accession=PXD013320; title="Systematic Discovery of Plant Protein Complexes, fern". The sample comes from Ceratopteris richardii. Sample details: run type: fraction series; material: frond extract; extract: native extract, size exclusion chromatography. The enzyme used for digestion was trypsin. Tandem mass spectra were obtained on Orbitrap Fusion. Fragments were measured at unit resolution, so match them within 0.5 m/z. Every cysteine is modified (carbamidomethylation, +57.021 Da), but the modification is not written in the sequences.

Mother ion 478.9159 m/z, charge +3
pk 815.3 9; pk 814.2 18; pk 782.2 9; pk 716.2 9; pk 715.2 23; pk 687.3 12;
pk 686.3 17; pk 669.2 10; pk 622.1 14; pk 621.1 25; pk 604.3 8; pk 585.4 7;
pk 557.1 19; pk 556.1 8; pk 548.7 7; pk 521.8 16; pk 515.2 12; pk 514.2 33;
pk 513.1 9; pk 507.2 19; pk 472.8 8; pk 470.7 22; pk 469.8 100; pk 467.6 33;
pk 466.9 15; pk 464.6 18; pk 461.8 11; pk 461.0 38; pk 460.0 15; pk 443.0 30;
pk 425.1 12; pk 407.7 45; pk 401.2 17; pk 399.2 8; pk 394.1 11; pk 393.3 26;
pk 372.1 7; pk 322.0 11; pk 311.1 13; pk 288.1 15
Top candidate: KGITAEDVNNAFR
Conf.: 90%
Other possibilities: none close
Elemental formula: C61H99N19O21 | Calculated mass: 1433.7263 Da | Mass error: -0.3 ppm | Intensity explained: 31% | Bonds covered: 5 of 12 | From protein: Glyceraldehyde-3-phosphate dehydrogenase (KP509_32G068400, A0A8T2QUK8) | Species: Ceratopteris richardii
Peak identities:
| m/z | ion |
|---|---|
| 311.1 | y5++ |
| 322.0 | y2+ |
| 372.1 | a4+ |
| 407.7 | b8++ |
| 464.6 | b9++ |
| 507.2 | y4+ |
| 521.8 | b10++ |
| 557.1 | b11++ |
| 621.1 | y5+ |
| 715.2 | b7+ |
| 716.2 | b7+ iso1 |
| 814.2 | b8+ |
| 815.3 | b8+ iso1 |